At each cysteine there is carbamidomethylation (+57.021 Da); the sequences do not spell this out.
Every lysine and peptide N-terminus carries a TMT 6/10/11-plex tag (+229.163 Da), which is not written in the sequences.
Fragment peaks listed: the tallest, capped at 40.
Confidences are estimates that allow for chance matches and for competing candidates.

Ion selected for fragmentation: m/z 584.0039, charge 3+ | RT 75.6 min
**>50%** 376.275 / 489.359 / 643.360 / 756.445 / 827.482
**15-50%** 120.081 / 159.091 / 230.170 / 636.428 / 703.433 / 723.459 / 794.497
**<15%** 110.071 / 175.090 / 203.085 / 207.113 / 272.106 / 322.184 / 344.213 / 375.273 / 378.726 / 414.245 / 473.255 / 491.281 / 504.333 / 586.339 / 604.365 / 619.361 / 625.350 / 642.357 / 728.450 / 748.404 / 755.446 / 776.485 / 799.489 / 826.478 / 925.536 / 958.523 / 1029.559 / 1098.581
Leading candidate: NFIVWLEDQK
Confidence: 99%
Mods: only the fixed ones
Elemental formula: C77[13C]8H130N16[15N]2O21
Calculated monoisotopic mass: 1748.9867 Da
Precursor error: +1.8 ppm
Explained intensity: 26%
Cleavages seen: 8 of 9
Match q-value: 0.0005
From protein: RNA transcription, translation and transport factor protein (RTRAF, Q9CQE8)
Location: 27-36
Organism: Mus musculus
Neutral mass: 1748.990 Da
Explained peaks: y(1) = 376.28; imm(F) = 120.08; b(4) = 703.43; whole tag = 230.17; imm(W) = 159.09; b(3) = 604.37; b(2) = 491.28; y(4) = 748.40; y(3) = 619.36; y(2) = 504.33; b(1) = 344.21; y(6)-H2O = 1029.56

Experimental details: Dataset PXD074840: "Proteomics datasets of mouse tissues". organism=Mus musculus. Sample details: strain: C57BL/6N; sex: male and female mixed in TMT set. Protein digestion was performed with trypsin. The instrument in this experiment was Orbitrap Exploris 240; ions were fragmented by HCD.